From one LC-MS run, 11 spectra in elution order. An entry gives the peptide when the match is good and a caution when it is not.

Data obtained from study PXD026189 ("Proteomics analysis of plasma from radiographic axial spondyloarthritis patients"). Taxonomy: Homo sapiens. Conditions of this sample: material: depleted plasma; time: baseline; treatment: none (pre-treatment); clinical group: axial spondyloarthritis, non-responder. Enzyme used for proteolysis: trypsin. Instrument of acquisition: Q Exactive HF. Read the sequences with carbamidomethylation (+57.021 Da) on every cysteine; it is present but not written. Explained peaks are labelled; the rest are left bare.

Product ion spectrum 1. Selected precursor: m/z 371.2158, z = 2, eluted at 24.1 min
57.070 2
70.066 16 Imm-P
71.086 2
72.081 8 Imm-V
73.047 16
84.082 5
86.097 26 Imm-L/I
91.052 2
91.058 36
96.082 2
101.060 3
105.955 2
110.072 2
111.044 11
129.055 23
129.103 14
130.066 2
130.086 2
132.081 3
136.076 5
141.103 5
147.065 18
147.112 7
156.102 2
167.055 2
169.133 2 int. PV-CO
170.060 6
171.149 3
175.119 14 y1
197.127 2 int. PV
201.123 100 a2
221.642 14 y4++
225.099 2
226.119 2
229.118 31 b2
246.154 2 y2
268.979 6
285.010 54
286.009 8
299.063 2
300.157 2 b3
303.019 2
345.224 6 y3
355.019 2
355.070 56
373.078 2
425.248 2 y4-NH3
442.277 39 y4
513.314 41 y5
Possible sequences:
1. DIAPVAR (confidence 95%)

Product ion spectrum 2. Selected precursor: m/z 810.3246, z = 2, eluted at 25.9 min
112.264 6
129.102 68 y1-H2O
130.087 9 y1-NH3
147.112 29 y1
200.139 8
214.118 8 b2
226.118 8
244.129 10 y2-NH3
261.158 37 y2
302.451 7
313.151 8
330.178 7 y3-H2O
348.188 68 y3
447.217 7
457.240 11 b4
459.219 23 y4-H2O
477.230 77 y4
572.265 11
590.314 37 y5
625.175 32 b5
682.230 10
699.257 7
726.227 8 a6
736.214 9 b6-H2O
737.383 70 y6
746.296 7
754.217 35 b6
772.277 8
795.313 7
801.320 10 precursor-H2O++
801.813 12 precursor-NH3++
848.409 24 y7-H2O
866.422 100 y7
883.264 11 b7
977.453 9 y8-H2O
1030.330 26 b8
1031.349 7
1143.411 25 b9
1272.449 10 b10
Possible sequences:
1. VNKDDEEFIESNK + an iron(III) ion in place of three protons (+52.911 Da) (site open) (confidence 90%)

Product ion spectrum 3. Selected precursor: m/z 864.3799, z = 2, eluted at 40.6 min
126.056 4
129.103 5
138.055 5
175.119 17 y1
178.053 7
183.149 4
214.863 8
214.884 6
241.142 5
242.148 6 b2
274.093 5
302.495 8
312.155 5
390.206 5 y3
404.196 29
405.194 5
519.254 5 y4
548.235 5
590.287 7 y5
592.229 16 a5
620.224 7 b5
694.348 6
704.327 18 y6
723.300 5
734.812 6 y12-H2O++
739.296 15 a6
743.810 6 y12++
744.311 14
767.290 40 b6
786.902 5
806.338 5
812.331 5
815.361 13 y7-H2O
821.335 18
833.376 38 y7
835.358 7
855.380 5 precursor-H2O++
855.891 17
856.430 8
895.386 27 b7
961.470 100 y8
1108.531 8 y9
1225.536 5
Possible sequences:
1. LQPLDFKENAEQSR, carrying an iron(III) ion in place of three protons (+52.911 Da) at an undetermined site (confidence 90%)

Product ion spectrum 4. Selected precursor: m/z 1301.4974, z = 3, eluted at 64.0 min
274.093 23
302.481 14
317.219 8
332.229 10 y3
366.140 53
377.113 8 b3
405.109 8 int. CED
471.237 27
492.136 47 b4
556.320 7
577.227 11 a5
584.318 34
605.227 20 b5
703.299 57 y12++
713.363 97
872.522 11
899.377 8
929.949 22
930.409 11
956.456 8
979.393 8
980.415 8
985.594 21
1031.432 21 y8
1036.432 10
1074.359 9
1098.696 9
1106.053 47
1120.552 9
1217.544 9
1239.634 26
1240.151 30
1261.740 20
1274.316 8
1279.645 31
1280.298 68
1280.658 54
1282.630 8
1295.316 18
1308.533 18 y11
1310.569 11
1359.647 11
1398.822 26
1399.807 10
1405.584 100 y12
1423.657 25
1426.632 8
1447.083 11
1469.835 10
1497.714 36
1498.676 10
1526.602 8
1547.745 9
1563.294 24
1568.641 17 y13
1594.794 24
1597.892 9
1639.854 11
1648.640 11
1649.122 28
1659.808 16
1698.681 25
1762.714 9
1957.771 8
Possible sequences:
1. SCEDIDECSENM(ox)CAQLCVNYPGGYTCYCDGKK isolated at M+3 (confidence 30%)
2. SCEDIDECSENM(ox)CAQLCVN(deam)YPGGYTCYCDGKK isolated at M+2 (confidence 30%)
3. SCEDIDECSEN(deam)M(ox)CAQLCVNYPGGYTCYCDGKK isolated at M+2 (confidence 25%)
4. SCEDIDECSENM(ox)CAQ(deam)LCVNYPGGYTCYCDGKK isolated at M+2 (confidence 5%)
Either deamidation, or the instrument picked a heavier isotope.

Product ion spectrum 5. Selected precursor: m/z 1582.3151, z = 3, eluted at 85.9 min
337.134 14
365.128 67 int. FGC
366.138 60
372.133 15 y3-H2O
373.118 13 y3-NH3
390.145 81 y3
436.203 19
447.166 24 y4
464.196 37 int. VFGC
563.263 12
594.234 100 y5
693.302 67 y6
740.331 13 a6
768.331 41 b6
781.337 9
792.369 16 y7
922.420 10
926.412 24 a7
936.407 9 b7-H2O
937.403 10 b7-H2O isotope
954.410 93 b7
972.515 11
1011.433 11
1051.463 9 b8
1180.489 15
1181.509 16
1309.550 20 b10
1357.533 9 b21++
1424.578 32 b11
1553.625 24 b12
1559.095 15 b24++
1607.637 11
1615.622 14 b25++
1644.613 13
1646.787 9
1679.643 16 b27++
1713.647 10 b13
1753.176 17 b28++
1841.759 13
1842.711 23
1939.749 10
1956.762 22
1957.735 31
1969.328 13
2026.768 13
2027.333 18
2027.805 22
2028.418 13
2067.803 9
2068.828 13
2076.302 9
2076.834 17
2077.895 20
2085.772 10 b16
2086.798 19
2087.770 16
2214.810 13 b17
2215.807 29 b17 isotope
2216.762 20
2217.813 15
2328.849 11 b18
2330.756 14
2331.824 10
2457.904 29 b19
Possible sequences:
1. DTWVEHWPEEDECQDEENQ(deam)KQCQDLGAFTESMVVFGCPN (confidence 50%)
2. DTWVEHWPEEDECQ(deam)DEENQKQCQDLGAFTESMVVFGCPN (confidence 15%)
3. DTWVEHWPEEDECQDEEN(deam)QKQCQDLGAFTESMVVFGCPN (confidence 10%)
4. DTWVEHWPEEDECQDEENQKQ(deam)CQDLGAFTESMVVFGCPN (confidence 10%)
The peaks do not settle the modification site.

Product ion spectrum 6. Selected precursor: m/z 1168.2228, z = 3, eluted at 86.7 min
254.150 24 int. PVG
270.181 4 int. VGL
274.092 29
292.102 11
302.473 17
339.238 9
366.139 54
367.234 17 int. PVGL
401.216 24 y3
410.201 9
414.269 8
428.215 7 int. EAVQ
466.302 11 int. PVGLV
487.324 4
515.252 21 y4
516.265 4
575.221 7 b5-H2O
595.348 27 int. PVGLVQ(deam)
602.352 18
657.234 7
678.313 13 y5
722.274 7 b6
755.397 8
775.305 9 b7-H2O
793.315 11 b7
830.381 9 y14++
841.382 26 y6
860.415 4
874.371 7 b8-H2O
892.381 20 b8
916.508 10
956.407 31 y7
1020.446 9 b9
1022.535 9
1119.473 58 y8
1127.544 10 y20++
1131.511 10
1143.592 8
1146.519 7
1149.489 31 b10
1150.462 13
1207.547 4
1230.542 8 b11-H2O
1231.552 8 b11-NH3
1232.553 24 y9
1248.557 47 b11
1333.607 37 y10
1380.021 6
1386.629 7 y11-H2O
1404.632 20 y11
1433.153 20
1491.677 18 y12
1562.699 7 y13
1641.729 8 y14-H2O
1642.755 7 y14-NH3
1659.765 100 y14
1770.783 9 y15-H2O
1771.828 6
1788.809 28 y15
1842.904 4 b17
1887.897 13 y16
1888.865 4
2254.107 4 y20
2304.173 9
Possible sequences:
1. ECVGFEAVQEVPVGLVQ(deam)PASATLYDYYNPER isolated at M+1 (confidence 90%)

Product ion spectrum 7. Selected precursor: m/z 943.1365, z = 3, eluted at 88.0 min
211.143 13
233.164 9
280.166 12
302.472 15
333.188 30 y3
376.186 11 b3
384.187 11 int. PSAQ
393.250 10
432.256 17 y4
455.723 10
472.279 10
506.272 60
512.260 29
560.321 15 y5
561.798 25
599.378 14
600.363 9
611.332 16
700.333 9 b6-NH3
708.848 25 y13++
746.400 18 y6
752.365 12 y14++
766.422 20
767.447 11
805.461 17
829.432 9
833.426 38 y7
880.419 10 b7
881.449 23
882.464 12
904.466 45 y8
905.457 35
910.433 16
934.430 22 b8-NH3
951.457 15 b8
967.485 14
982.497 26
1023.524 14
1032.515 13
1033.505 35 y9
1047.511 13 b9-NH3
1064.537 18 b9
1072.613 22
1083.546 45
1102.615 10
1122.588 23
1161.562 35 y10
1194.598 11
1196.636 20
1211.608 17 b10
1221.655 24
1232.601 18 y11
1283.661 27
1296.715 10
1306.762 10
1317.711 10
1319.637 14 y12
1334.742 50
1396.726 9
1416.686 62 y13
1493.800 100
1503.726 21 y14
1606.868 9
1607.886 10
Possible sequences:
1. IDFLNNYALFLSPSAQQ(deam)ASWQVSAR (confidence 55%)
2. IDFLNNYALFLSPSAQ(deam)QASWQVSAR (confidence 40%)
The peaks do not settle the modification site.

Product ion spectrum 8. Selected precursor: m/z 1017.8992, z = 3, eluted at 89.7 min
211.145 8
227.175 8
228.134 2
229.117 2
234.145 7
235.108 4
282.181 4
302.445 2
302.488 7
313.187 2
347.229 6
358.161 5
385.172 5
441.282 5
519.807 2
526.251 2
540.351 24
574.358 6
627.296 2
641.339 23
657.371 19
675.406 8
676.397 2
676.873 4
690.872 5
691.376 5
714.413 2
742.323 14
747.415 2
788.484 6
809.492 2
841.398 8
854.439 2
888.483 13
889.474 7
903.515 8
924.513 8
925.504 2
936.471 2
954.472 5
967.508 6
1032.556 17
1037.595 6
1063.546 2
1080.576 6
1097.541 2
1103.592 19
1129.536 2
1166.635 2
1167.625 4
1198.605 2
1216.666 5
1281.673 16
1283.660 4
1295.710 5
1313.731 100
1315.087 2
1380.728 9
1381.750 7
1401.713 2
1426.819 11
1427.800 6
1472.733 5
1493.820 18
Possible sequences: unidentified

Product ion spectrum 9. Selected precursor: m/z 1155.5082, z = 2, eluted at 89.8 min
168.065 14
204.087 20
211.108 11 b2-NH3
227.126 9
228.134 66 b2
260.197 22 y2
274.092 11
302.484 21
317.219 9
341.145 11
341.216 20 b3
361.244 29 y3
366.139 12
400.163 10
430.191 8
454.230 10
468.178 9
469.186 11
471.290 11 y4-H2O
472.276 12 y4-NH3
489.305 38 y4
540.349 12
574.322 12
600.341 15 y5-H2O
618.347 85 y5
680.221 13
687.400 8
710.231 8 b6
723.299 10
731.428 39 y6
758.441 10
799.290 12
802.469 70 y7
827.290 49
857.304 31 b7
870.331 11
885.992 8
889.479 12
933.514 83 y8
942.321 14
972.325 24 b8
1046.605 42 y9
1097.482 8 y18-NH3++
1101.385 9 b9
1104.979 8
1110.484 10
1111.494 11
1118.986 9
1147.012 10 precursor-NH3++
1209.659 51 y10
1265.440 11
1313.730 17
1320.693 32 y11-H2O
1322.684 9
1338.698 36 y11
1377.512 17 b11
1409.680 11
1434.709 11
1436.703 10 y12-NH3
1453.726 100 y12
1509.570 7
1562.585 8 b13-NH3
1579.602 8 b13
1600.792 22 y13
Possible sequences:
1. VQLSNDFDEYIMAIEQTIK with an iron(III) ion in place of three protons (+52.911 Da) (unlocalised) (confidence 90%)

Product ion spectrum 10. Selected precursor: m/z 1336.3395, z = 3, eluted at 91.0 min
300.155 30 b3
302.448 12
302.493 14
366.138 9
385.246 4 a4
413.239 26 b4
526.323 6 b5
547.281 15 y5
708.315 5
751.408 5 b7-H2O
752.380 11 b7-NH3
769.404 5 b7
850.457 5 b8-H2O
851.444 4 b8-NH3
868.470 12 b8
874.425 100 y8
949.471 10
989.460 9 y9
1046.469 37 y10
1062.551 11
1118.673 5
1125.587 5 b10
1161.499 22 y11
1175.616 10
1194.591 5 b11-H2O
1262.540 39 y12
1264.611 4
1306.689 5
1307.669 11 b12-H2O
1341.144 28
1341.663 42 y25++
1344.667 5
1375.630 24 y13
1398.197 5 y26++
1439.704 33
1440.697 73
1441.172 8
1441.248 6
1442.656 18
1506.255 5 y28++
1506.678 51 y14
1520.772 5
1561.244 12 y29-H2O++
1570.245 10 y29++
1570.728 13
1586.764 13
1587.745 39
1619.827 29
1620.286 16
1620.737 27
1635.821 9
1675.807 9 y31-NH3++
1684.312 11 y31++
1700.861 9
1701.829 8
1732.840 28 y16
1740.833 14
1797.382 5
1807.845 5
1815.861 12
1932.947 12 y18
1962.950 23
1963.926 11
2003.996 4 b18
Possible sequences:
1. GIEILNQ(deam)VQESLPELSN(deam)HASILIMLTDGDPTEGVTDR (confidence 85%)
2. GIEILN(deam)QVQESLPELSN(deam)HASILIMLTDGDPTEGVTDR (confidence 10%)
The peaks do not settle the modification site.

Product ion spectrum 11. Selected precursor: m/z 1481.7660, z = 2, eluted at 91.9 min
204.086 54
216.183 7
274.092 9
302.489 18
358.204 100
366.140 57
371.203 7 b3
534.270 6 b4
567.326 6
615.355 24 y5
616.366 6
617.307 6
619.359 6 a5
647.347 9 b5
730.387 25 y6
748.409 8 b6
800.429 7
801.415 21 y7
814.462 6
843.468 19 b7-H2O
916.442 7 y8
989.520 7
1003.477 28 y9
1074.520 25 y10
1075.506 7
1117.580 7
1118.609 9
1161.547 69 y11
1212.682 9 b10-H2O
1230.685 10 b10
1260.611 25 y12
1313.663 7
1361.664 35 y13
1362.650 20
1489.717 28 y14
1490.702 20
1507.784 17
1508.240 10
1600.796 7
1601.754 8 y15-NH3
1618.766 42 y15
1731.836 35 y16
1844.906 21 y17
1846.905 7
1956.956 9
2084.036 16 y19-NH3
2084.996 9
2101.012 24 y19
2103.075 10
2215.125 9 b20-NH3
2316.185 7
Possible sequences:
1. LWAYLTIQQLLEQTVSASDADQQALR isolated at M+1 (confidence 90%)